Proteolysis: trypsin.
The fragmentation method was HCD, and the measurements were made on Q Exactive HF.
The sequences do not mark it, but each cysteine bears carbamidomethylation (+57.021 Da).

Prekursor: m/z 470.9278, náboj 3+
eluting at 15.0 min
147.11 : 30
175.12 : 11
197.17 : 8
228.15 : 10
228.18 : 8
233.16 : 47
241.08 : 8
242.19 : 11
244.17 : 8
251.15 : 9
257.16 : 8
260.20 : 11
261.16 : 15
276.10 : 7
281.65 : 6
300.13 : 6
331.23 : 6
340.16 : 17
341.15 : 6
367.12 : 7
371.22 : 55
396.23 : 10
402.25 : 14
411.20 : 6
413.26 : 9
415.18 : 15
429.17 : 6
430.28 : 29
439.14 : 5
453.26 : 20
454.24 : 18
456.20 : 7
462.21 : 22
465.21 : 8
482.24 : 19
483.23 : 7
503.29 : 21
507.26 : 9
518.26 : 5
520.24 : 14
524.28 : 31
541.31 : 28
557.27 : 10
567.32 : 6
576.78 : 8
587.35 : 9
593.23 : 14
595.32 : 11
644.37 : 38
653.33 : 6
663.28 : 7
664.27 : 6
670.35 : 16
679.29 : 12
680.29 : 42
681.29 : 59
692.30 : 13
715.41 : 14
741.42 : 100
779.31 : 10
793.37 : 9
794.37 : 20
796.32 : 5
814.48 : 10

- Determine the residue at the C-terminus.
  K, that is, lysine.

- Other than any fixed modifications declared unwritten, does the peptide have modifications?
  No.

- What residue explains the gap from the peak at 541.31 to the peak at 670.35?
  The separation is 129.04, consistent with glutamate (E) at residue mass 129.04.

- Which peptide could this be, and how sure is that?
  KLGNQEPGGQAALK
Certainty: secure

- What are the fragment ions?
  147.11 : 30 y1+
175.12 : 11 ?
197.17 : 8 ?
228.15 : 10 ?
228.18 : 8 ?
233.16 : 47 ?
241.08 : 8 ?
242.19 : 11 b2+
244.17 : 8 ?
251.15 : 9 ?
257.16 : 8 ?
260.20 : 11 y2+
261.16 : 15 ?
276.10 : 7 ?
281.65 : 6 ?
300.13 : 6 int(GNQ)
331.23 : 6 y3+
340.16 : 17 int(PGGQ)
341.15 : 6 ?
367.12 : 7 ?
371.22 : 55 y8++
396.23 : 10 b4-NH3+
402.25 : 14 ?
411.20 : 6 int(PGGQA)
413.26 : 9 ?
415.18 : 15 ?
429.17 : 6 int(GNQE)
430.28 : 29 ?
439.14 : 5 ?
453.26 : 20 ?
454.24 : 18 ?
456.20 : 7 ?
462.21 : 22 ?
465.21 : 8 ?
482.24 : 19 int(PGGQAA)
483.23 : 7 ?
503.29 : 21 ?
507.26 : 9 ?
518.26 : 5 ?
520.24 : 14 ?
524.28 : 31 b5-NH3+
541.31 : 28 b5+
557.27 : 10 ?
567.32 : 6 ?
576.78 : 8 ?
587.35 : 9 y6+
593.23 : 14 ?
595.32 : 11 ?
644.37 : 38 y7+
653.33 : 6 b6-NH3+
663.28 : 7 ?
664.27 : 6 ?
670.35 : 16 b6+
679.29 : 12 ?
680.29 : 42 ?
681.29 : 59 ?
692.30 : 13 ?
715.41 : 14 ?
741.42 : 100 y8+
779.31 : 10 ?
793.37 : 9 ?
794.37 : 20 ?
796.32 : 5 ?
814.48 : 10 ?

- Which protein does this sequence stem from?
  Serpin family F member 2 (SERPINF2, A0A9L0TER8), residues 115 to 128.

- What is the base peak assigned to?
  The peak at m/z 741.42 is assigned to y8+, which represents the last 8 residues (PGGQAALK), charge 1+.